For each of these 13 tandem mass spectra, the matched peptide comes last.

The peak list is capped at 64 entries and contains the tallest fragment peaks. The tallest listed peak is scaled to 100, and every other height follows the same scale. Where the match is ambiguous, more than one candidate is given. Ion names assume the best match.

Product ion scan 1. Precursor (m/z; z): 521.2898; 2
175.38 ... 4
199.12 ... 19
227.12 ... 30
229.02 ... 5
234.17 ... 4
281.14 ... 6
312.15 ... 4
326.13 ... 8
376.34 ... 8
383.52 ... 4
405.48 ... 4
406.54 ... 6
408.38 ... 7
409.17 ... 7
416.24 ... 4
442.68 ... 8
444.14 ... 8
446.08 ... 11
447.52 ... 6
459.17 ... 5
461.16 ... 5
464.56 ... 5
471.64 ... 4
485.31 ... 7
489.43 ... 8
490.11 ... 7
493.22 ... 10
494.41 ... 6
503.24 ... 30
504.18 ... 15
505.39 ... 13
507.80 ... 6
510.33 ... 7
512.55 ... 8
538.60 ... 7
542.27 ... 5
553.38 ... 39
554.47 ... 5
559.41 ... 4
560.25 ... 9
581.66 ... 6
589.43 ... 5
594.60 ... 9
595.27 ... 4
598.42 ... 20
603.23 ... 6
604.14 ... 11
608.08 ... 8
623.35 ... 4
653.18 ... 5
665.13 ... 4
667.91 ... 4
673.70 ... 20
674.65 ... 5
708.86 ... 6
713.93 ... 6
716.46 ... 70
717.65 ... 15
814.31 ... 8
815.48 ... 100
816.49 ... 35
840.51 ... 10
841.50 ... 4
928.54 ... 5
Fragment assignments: a2+ = 199.12, b2+ = 227.12, b4+ = 489.43, p-H2O++ = 512.55, y5+ = 553.38, y5+ isotope = 554.47, y6+ = 716.46, y6+ isotope = 717.65, y7+ = 815.48, y7+ isotope = 816.49, y8+ = 928.54
ID: ILVYGSSFR - high
Modifications: none; Elemental formula: C49H76N12O13; Calculated monoisotopic mass: 1040.5655 Da

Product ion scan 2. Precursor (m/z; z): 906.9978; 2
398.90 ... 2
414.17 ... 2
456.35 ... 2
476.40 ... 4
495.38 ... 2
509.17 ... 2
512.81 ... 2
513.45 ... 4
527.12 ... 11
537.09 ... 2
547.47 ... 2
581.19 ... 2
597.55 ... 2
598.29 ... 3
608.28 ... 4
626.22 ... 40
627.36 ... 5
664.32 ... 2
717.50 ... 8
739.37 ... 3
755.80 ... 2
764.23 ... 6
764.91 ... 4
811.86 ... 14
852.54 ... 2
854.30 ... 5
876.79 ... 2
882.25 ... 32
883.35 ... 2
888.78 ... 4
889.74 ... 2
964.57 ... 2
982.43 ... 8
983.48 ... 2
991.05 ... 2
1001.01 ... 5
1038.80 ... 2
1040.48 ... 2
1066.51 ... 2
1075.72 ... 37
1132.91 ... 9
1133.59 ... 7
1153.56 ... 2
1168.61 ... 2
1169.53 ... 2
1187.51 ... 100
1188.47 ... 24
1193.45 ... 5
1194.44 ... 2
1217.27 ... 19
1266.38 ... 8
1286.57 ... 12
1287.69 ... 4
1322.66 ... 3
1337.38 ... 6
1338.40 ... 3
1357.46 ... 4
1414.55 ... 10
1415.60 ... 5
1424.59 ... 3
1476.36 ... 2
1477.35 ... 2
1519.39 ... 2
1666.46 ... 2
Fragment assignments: b6+ = 527.12, a7+ = 598.29, b7-H2O+ = 608.28, b7+ = 626.22, b7+ isotope = 627.36, y15++ = 764.23, y11+ = 1187.51, y11+ isotope = 1188.47, b13+ = 1266.38, y12+ = 1286.57, y12+ isotope = 1287.69, y13+ = 1357.46, y14+ = 1414.55, y14+ isotope = 1415.60, b15+ = 1424.59
ID: DAVIGAVPESTLIASIEK - high
Modifications: none; Elemental formula: C80H137N19O28; Calculated monoisotopic mass: 1811.9880 Da

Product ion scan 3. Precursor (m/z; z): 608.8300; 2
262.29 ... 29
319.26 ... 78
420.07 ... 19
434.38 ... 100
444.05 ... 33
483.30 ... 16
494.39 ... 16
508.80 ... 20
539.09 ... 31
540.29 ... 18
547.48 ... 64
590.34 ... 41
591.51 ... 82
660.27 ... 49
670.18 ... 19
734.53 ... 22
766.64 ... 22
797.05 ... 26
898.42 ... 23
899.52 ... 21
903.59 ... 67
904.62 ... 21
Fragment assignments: y2+ = 262.29, y3+ = 319.26, y4+ = 434.38, y9++ = 508.80, y5+ = 547.48, y6+ = 660.27, b7-NH3+ = 766.64, b8+ = 898.42, y8+ = 903.59, y8+ isotope = 904.62
ID: ISLNELLDGSR - high
Modifications: none; Elemental formula: C51H89N15O19; Calculated monoisotopic mass: 1215.6459 Da

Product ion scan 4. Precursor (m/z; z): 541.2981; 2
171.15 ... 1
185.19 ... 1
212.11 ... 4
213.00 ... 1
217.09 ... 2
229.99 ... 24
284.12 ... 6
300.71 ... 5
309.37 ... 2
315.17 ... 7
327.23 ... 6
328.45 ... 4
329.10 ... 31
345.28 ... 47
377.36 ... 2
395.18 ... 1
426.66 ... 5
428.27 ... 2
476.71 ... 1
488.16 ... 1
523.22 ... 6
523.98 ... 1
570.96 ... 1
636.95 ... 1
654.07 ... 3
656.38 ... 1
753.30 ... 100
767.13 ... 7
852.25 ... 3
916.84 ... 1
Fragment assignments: b2-H2O+ = 212.11, b2+ = 229.99, y3+ = 315.17, b3+ = 329.10, y7++ = 377.36, y8++ = 426.66, y4+ = 428.27, b6+ = 654.07, y7+ = 753.30, b7+ = 767.13, y8+ = 852.25
ID: DNVPVEIPAK - high
Modifications: none; Elemental formula: C48H80N12O16; Calculated monoisotopic mass: 1080.5815 Da

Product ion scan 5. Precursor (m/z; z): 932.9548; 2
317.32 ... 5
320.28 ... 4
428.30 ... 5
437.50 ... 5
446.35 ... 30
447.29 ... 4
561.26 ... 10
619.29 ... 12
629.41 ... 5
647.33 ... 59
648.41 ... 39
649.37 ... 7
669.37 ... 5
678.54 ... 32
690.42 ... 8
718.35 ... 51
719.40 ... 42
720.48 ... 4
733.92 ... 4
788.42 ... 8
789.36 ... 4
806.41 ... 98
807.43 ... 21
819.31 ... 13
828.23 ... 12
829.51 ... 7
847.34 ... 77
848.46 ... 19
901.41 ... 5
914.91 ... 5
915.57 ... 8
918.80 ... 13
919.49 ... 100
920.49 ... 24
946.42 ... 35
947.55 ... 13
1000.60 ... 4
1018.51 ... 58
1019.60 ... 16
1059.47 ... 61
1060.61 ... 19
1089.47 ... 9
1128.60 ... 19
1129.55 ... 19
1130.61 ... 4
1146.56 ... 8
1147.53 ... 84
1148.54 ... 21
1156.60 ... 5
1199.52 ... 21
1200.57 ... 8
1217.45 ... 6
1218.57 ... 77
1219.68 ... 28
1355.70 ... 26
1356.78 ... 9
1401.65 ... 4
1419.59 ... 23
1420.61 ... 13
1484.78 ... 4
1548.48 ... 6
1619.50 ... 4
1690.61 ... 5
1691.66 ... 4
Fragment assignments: y3+ = 317.32, y4-H2O+ = 428.30, y4+ = 446.35, y4+ isotope = 447.29, y5+ = 561.26, a6+ = 619.29, b6-H2O+ = 629.41, b6+ = 647.33, y13-H2O++ = 669.37, y13++ = 678.54, a7+ = 690.42, b7+ = 718.35, y14-H2O++ = 733.92, y8-H2O+ = 788.42, y8+ = 806.41, y8+ isotope = 807.43, a8+ = 819.31, y16++ = 828.23, b8-H2O+ = 829.51, b8+ = 847.34, b8+ isotope = 848.46, y9-H2O+ = 901.41, y9+ = 919.49, y9+ isotope = 920.49, b9+ = 946.42, b9+ isotope = 947.55, y10-H2O+ = 1000.60, y10+ = 1018.51, y10+ isotope = 1019.60, b10+ = 1059.47, b10+ isotope = 1060.61, b11-H2O+ = 1128.60, b11-NH3+ or y11-H2O+ = 1129.55, b11+ = 1146.56, y11+ = 1147.53, y11+ isotope = 1148.54, b12-H2O+ = 1199.52, y12+ = 1218.57, y12+ isotope = 1219.68, y13+ = 1355.70, y13+ isotope = 1356.78, b14-H2O+ = 1401.65, b14+ = 1419.59, b14+ isotope = 1420.61, y14+ = 1484.78
ID: [-17.0265]-QVGLEHAEVLSASDEAAR - high
Modifications: cyclisation to pyroglutamate on the N-terminus; Elemental formula: C78H125N23O30; Calculated monoisotopic mass: 1863.8963 Da

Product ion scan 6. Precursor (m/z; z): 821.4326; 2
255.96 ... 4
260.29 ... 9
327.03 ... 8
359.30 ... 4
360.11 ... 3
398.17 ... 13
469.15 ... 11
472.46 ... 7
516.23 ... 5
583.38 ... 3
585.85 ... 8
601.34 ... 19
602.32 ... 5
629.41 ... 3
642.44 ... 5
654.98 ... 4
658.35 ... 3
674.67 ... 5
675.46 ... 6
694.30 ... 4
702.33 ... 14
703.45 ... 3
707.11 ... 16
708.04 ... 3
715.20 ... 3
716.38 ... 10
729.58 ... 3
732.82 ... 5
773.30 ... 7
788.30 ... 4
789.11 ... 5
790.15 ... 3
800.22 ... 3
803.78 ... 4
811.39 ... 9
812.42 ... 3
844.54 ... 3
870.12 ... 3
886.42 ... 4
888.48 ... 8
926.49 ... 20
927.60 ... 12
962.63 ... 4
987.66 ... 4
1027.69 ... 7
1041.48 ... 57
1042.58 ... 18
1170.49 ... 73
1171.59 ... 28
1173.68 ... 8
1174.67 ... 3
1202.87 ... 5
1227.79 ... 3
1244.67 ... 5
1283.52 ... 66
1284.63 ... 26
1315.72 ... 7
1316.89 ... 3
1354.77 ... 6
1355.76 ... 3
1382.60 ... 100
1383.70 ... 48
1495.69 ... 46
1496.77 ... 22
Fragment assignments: b3+ = 255.96, y2+ = 260.29, b4+ = 327.03, y3+ = 359.30, b5+ = 398.17, b6+ = 469.15, y4+ = 472.46, y5-H2O+ = 583.38, y5+ = 601.34, y5+ isotope = 602.32, y11++ = 658.35, y6+ = 716.38, y13++ = 729.58, b8+ = 811.39, b9+ = 926.49, b9+ isotope = 927.60, y8+ = 987.66, b10+ = 1041.48, b10+ isotope = 1042.58, b11+ = 1170.49, b11+ isotope = 1171.59, y9+ = 1173.68, y9+ isotope = 1174.67, y10+ = 1244.67, b12+ = 1283.52, b12+ isotope = 1284.63, y11+ = 1315.72, y11+ isotope = 1316.89, b13+ = 1382.60, b13+ isotope = 1383.70, b14+ = 1495.69, b14+ isotope = 1496.77
ID: [+42.0106]-AAAAAAWRDDELVIK - high
Modifications: acetylation on the N-terminus; Elemental formula: C73H116N20O23; Calculated monoisotopic mass: 1640.8522 Da

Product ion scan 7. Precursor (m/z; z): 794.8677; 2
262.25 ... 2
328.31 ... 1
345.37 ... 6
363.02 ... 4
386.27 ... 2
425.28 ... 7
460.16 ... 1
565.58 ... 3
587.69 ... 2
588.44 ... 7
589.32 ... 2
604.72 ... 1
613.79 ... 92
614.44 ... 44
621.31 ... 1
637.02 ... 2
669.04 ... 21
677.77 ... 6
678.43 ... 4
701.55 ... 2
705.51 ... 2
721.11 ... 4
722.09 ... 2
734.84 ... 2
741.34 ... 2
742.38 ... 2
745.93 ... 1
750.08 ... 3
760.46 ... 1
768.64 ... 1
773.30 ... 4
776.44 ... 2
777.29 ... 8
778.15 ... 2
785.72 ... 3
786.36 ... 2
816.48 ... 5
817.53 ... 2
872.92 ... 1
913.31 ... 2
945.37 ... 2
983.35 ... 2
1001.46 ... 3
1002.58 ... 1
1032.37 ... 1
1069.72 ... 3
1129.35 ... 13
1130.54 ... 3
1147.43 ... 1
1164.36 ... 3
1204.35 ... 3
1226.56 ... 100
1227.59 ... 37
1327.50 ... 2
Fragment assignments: y2+ = 262.25, b3+ = 363.02, y3+ = 425.28, y4+ = 588.44, y4+ isotope = 589.32, y10++ = 613.79, y11-H2O++ = 669.04, y11++ = 677.77, y5+ = 701.55, b7+ = 773.30, y6+ = 816.48, y6+ isotope = 817.53, y7+ = 945.37, b9+ = 1001.46, b9+ isotope = 1002.58, y9+ = 1129.35, y9+ isotope = 1130.54, b10+ = 1164.36, y10+ = 1226.56, y10+ isotope = 1227.59, b11+ = 1327.50
ID: FSQPPSEDIYYSR - high
Modifications: none; Elemental formula: C72H101N17O24; Calculated monoisotopic mass: 1587.7205 Da

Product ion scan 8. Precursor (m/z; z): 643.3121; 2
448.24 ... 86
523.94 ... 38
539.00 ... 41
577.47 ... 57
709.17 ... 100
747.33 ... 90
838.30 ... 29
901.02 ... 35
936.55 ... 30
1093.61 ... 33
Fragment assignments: y3+ = 448.24, y9++ = 523.94, b5+ = 539.00, y4+ = 577.47, b7+ = 709.17, y6+ = 747.33, b8+ = 838.30
ID: [-17.0265]-QQLGEGLESWR - fairly high
Modifications: cyclisation to pyroglutamate on the N-terminus; Elemental formula: C56H84N16O19; Calculated monoisotopic mass: 1284.6099 Da

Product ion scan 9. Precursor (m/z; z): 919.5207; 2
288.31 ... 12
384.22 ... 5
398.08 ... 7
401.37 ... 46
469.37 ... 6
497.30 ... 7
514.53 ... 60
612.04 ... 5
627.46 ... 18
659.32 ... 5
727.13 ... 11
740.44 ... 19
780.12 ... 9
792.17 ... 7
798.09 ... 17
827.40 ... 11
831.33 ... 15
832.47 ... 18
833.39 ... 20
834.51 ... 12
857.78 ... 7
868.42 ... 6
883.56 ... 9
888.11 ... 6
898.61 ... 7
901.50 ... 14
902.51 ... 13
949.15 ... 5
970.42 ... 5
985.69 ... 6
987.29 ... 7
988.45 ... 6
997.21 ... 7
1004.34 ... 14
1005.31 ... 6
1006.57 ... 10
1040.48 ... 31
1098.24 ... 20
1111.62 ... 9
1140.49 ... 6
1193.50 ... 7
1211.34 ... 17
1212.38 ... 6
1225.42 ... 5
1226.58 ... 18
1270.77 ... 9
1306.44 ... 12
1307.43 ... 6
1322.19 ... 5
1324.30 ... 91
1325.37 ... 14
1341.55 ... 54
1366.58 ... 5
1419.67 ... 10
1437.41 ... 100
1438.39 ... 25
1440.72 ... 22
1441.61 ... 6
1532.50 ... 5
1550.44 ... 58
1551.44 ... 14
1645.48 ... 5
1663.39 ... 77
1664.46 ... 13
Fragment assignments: y2+ = 288.31, y3-NH3+ = 384.22, b5+ = 398.08, y3+ = 401.37, y4+ = 514.53, b7+ = 612.04, y5+ = 627.46, b8+ = 727.13, y6+ = 740.44, b9-H2O+ = 780.12, b9+ = 798.09, y16++ = 827.40, y7+ = 868.42, b11+ = 970.42, y9+ = 1040.48, b12+ = 1098.24, y10+ = 1111.62, b13-H2O+ = 1193.50, b13+ = 1211.34, b13+ isotope = 1212.38, y11+ = 1226.58, b14-H2O+ = 1306.44, b14+ = 1324.30, b14+ isotope = 1325.37, y12+ = 1341.55, b15-H2O+ = 1419.67, b15+ = 1437.41, b15+ isotope = 1438.39, y13+ = 1440.72, y13+ isotope = 1441.61, b16-H2O+ = 1532.50, b16+ = 1550.44, b16+ isotope = 1551.44
ID: AIAAAVDDADGQLLLLLR - high
Modifications: none; Elemental formula: C81H140N22O26; Calculated monoisotopic mass: 1837.0309 Da

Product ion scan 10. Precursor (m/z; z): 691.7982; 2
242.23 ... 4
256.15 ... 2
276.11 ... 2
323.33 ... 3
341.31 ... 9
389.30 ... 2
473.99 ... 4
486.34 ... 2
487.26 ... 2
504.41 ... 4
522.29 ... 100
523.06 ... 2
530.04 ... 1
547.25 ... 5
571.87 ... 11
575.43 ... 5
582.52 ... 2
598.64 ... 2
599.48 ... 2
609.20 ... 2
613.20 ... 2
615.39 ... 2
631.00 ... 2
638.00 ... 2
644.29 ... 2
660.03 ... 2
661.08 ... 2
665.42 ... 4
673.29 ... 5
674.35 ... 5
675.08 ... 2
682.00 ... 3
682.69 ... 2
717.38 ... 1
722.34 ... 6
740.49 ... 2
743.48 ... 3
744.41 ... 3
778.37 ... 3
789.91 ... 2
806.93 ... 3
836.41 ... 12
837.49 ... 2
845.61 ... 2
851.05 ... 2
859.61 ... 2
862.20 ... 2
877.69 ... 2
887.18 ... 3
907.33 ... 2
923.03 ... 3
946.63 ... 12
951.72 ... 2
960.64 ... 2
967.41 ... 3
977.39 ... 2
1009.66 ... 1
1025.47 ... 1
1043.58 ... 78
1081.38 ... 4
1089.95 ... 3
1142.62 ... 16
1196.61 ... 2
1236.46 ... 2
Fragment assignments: y2+ = 276.11, y3+ = 389.30, y4-NH3+ = 487.26, y4+ = 504.41, b5+ = 547.25, y5+ = 575.43, b6+ = 661.08, y6+ = 722.34, y7+ = 836.41, y7+ isotope = 837.49, b8-NH3+ = 862.20, y8+ = 967.41, y9+ = 1081.38, y10+ = 1196.61, b11+ = 1236.46
ID: DADNMNFADIEK - fairly high
Modifications: none; Elemental formula: C57H87N15O23S; Calculated monoisotopic mass: 1381.5820 Da

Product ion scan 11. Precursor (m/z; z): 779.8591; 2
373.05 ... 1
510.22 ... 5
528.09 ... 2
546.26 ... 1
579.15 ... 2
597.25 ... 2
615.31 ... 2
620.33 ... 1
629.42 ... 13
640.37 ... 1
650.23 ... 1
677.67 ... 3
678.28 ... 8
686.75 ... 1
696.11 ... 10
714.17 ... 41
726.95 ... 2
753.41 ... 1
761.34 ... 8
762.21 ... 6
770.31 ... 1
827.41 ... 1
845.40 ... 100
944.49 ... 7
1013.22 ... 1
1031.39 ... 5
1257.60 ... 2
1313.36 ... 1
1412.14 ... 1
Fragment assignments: b5-H2O+ = 510.22, y5+ = 546.26, y12++ = 629.42, y13-H2O++ = 677.67, b7-H2O+ = 696.11, b7+ = 714.17, y8+ = 845.40, y9+ = 944.49, y10+ = 1031.39, y12+ = 1257.60
ID: EGDPESVPSDSNVVK - high
Modifications: none; Elemental formula: C64H103N17O28; Calculated monoisotopic mass: 1557.7158 Da

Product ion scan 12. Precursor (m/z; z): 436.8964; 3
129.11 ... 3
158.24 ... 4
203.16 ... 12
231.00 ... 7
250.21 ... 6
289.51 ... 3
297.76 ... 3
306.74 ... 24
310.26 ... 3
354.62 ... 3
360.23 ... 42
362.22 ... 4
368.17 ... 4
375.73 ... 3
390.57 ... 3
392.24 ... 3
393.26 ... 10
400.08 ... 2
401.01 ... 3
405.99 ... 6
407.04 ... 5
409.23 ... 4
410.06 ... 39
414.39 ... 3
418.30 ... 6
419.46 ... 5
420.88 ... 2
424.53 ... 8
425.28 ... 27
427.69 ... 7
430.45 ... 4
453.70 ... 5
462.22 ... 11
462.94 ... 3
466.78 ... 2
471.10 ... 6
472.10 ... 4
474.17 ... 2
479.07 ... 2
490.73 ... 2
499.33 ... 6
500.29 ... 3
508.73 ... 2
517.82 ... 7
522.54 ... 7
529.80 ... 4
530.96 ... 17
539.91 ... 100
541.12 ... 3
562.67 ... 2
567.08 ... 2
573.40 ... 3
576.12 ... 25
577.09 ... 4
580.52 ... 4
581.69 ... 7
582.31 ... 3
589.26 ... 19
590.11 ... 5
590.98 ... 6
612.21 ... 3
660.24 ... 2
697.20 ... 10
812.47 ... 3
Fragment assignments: a2+ = 203.16, b2+ = 231.00, y5++ = 306.74, y9+++ = 360.23, b3+ = 368.17, y10+++ = 393.26, y8-H2O++ = 462.22, y4+ = 499.33, y9-H2O++ = 530.96, y9++ = 539.91, y10++ = 589.26, y5+ = 612.21, b6+ = 697.20, y7+ = 812.47
ID: MVHEAELHSQK - high
Modifications: none; Elemental formula: C55H89N17O18S; Calculated monoisotopic mass: 1307.6292 Da

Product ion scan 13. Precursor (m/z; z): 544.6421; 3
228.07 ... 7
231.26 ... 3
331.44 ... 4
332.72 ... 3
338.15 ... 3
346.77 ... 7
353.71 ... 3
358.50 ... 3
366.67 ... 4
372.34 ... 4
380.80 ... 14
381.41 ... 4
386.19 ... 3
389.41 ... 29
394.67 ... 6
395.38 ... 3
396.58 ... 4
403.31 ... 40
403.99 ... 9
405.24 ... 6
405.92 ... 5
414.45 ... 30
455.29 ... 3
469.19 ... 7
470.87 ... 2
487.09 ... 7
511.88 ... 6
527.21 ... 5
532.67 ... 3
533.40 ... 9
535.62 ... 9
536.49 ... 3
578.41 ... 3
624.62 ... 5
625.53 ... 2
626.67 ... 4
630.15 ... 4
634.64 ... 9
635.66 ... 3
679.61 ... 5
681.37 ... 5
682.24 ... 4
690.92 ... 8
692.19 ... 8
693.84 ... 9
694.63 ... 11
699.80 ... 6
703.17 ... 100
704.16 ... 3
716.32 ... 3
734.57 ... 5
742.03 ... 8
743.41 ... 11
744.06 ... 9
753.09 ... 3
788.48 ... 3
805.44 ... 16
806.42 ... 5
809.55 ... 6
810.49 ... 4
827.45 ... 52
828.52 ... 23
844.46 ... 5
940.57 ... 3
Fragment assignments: b2+ = 228.07, b7++ = 403.31, y7++ = 414.45, y8++ = 470.87, y11++ = 634.64, b6+ = 692.19, y12++ = 703.17, b13++ = 743.41, b7+ = 805.44, b7+ isotope = 806.42, y7+ = 827.45, y7+ isotope = 828.52, y8+ = 940.57
ID: VKHNNVIPNGHFKK - fairly high
Modifications: none; Elemental formula: C74H118N24O18; Calculated monoisotopic mass: 1630.9056 Da

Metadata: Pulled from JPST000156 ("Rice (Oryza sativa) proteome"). This sample is of Oryza sativa origin. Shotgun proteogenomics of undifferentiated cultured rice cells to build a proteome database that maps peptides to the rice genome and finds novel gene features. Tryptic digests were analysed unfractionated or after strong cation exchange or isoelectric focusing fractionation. The digest was prepared with trypsin. The mass spectrometer used for acquisition was LTQ Orbitrap. Fragments were measured at unit resolution, so match them within 0.5 m/z.